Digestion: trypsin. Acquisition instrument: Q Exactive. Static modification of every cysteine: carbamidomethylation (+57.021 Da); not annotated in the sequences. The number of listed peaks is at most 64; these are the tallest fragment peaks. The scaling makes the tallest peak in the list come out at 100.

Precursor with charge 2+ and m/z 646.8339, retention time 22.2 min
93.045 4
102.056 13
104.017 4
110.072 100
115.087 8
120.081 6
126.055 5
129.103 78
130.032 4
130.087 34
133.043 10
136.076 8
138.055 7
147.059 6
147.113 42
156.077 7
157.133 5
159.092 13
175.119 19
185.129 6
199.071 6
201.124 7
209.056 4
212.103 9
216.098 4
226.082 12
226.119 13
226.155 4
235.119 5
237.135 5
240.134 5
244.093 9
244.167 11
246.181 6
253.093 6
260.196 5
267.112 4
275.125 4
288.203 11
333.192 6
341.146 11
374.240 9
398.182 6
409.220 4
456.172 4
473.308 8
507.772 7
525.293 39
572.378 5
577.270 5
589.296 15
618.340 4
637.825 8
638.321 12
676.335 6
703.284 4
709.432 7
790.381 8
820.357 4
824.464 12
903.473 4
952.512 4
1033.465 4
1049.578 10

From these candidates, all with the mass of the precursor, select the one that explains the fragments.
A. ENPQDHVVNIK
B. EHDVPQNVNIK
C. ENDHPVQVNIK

The answer is A, ENPQDHVVNIK. Compare the matched b and y ions: 14 for A, 7 for B and 9 for C.

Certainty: 99%
Assignments: 147.113: y1, 260.196: y2, 374.240: y3, 473.308: y4, 572.378: y5, 709.432: y6, 824.464: y7, 952.512: y8, 1049.578: y9, 525.293: y9^2, 244.093: b2, 341.146: b3, 820.357: b7, 1033.465: b9, 129.103: y1-H2O, 130.087: y1-NH3, 226.082: b2-H2O, 703.284: b6-H2O, 102.056: a1, 216.098: a2, 637.825: parent-H2O^2, 638.321: parent-NH3^2, 212.103: int NP, 226.119: int PQ, 237.135: int HV, 253.093: int DH, 577.270: int PQDHV, 110.072: imm H